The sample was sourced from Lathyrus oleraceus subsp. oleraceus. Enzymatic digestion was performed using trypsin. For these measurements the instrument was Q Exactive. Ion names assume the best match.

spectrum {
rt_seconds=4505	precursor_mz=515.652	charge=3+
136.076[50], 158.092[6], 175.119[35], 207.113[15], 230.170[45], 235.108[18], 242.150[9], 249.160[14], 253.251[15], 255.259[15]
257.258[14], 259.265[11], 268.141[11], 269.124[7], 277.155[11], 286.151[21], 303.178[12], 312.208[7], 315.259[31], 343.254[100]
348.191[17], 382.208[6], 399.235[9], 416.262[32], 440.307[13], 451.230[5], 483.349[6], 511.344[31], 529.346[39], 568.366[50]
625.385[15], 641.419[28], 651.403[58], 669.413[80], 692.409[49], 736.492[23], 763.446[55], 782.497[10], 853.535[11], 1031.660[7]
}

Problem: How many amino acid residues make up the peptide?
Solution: Peptide length = 12 residues.

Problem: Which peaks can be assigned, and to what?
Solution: 175.119 is y1 +R | 763.446 is y6 | 343.254 is b1 +[TMT6plex]-L | 440.307 is b2 +P | 511.344 is b3 +A | 568.366 is b4 +G | 669.413 is b5 +T | 782.497 is b6 +I | 158.092 is y1-NH3 | 651.403 is b5-H2O | 315.259 is a1 | 483.349 is a3 | 641.419 is a5 | 249.160 is YL-CO internal | 277.155 is YL internal | 136.076 is Y immonium | 230.170 is cleaved tag

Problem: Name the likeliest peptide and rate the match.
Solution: [TMT6plex]-LPAGTIVYLVNR
Confidence in the match: near certain

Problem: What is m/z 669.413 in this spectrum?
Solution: Peak m/z 669.413 -> b5: the first 5 residues (LPAGT), charge 1+.

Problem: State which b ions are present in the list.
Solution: b1, b2, b3, b4, b5 and b6.

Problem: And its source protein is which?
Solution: Cupin type-1 domain-containing protein (KIW84_050649, A0A9D4WKG1, Pisum sativum), residues 127 to 138.